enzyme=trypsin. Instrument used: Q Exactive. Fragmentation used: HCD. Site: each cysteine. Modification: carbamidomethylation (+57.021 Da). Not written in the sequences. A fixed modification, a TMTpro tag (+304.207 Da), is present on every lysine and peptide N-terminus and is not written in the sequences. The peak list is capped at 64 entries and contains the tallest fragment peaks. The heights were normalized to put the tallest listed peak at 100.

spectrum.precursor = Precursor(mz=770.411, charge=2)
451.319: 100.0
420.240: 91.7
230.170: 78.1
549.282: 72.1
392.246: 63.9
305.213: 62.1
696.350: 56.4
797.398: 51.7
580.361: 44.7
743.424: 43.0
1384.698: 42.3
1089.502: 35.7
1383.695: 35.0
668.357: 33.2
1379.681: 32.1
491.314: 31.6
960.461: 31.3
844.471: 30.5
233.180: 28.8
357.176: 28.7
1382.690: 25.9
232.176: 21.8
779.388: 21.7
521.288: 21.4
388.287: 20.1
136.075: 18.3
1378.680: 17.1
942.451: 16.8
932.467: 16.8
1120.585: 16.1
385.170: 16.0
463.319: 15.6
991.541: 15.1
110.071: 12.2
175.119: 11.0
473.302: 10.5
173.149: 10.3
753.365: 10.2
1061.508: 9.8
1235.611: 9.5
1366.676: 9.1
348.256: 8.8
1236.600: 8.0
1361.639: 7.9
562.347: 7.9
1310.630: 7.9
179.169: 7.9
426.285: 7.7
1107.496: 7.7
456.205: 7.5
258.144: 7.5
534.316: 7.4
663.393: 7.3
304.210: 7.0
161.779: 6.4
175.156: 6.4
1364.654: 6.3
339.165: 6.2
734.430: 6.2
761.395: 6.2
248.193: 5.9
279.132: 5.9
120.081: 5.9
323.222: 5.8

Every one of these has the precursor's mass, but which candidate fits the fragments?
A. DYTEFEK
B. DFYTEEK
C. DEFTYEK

The answer is C. The matched b and y ions number 6 for A, 6 for B and 12 for C.

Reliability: firm, 99%
What each peak is:
y1	451.319
b1	420.240
b2	549.282
a1	392.246
intact tag	305.213
b3	696.350
b4	797.398
y2	580.361
y3	743.424
b6	1089.502
a3	668.357
b5	960.461
y4	844.471
b4-H2O	779.388
a2	521.288
imm(Y)	136.075
b5-H2O	942.451
a5	932.467
y6	1120.585
y5	991.541
a6	1061.508
y2-H2O	562.347
imm(F)	120.081